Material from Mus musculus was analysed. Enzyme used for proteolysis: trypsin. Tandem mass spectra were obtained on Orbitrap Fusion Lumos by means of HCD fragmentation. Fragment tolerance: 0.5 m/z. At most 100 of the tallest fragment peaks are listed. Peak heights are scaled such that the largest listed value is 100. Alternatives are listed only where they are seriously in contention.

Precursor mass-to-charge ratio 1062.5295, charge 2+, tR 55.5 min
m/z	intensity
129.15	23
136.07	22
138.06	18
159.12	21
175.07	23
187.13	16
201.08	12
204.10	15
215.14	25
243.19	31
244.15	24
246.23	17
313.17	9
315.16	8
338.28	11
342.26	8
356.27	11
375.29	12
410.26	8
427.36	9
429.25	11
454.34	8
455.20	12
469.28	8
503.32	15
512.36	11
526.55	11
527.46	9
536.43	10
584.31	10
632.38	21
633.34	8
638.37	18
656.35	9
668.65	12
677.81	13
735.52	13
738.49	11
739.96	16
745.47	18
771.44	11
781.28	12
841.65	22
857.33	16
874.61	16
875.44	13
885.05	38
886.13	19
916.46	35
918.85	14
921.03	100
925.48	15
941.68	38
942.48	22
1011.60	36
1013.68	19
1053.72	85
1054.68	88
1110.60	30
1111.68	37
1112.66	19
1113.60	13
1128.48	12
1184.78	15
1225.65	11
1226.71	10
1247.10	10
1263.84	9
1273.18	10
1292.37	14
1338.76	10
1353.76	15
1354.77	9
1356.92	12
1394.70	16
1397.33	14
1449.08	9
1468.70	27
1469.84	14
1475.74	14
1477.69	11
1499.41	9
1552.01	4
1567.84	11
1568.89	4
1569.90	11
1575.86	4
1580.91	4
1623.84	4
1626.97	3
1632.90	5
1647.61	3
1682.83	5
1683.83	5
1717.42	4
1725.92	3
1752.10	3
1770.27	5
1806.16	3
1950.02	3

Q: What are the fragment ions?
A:
175.07 y1 +R
246.23 y2 +A
375.29 y3 +E
503.32 y4 +K
632.38 y5 +E
745.47 y6 +L
874.61 y7 +E
1011.60 y8 +H
1110.60 y9 +V
1225.65 y10 +D
1353.76 y11 +Q
1468.70 y12 +D
1567.84 y13 +V
841.65 y14++ +N
885.05 y15++ +S
941.68 y16++ +L
243.19 b2 +EL
356.27 b3 +L
656.35 b6 +SNV
771.44 b7 +D
1113.60 b10 +QDV
1950.02 b17
338.28 b3-H2O
638.37 b6-H2O
1475.74 b13-NH3
215.14 a2
1053.72 precursor-H2O++
633.34 y5 isotope
1226.71 y10 isotope
1354.77 y11 isotope
1469.84 y12 isotope
1568.89 y13 isotope

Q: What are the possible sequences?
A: ELLSNVDQDVHELEKEAR
Assignment confidence: confident
Not ruled out: none in contention